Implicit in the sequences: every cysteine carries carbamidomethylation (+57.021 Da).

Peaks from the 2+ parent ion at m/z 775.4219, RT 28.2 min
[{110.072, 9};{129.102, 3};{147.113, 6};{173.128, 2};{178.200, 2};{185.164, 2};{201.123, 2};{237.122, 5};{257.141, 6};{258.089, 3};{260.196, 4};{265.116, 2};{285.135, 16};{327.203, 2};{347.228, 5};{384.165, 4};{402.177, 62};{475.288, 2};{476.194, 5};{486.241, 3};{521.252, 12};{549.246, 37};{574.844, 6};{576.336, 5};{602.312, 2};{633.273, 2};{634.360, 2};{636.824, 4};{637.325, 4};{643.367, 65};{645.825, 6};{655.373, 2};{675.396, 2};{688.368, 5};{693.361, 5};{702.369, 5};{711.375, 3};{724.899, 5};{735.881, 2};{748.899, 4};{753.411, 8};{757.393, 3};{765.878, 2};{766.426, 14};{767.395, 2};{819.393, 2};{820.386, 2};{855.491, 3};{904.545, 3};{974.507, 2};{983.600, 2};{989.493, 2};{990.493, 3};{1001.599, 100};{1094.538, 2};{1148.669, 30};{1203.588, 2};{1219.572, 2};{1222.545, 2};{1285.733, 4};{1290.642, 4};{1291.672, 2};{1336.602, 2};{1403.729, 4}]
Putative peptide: TYHFPKTVTQSLK
Match confidence: 0.99
Molecular formula: C72H112N18O20; Monoisotopic mass: 1548.8300 Da; Mass error: -0.5 ppm; Share of listed intensity explained: 87%; Bonds covered: 11 of 12
Peaks accounted for:
[{110.072, 9} Imm-H;{129.102, 3} y1-H2O;{147.113, 6} y1;{173.128, 2} int(TV-CO);{178.200, 2} unknown;{185.164, 2} unknown;{201.123, 2} int(TV);{237.122, 5} a2;{257.141, 6} int(HF-CO);{258.089, 3} unknown;{260.196, 4} y2;{265.116, 2} b2;{285.135, 16} int(HF);{327.203, 2} int(PKT);{347.228, 5} y3;{384.165, 4} b3-H2O;{402.177, 62} b3;{475.288, 2} y4;{476.194, 5} unknown;{486.241, 3} unknown;{521.252, 12} a4;{549.246, 37} b4;{574.844, 6} y10++;{576.336, 5} y5;{602.312, 2} b10++;{633.273, 2} unknown;{634.360, 2} y11-H2O++;{636.824, 4} b11-H2O++;{637.325, 4} b11-H2O++ M+1;{643.367, 65} y11++;{645.825, 6} b11++;{655.373, 2} int(PKTVTQ);{675.396, 2} y6;{688.368, 5} unknown;{693.361, 5} b12-H2O++;{702.369, 5} b12++;{711.375, 3} unknown;{724.899, 5} y12++;{735.881, 2} unknown;{748.899, 4} unknown;{753.411, 8} unknown;{757.393, 3} unknown;{765.878, 2} unknown;{766.426, 14} p-H2O++;{767.395, 2} unknown;{819.393, 2} unknown;{820.386, 2} unknown;{855.491, 3} unknown;{904.545, 3} y8;{974.507, 2} b8;{983.600, 2} y9-H2O;{989.493, 2} unknown;{990.493, 3} unknown;{1001.599, 100} y9;{1094.538, 2} unknown;{1148.669, 30} y10;{1203.588, 2} unknown;{1219.572, 2} unknown;{1222.545, 2} unknown;{1285.733, 4} y11;{1290.642, 4} b11;{1291.672, 2} unknown;{1336.602, 2} unknown;{1403.729, 4} b12]

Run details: Sample conditions: run type: standard. Precursors were fragmented using HCD. These are synthetic peptides, not a digest.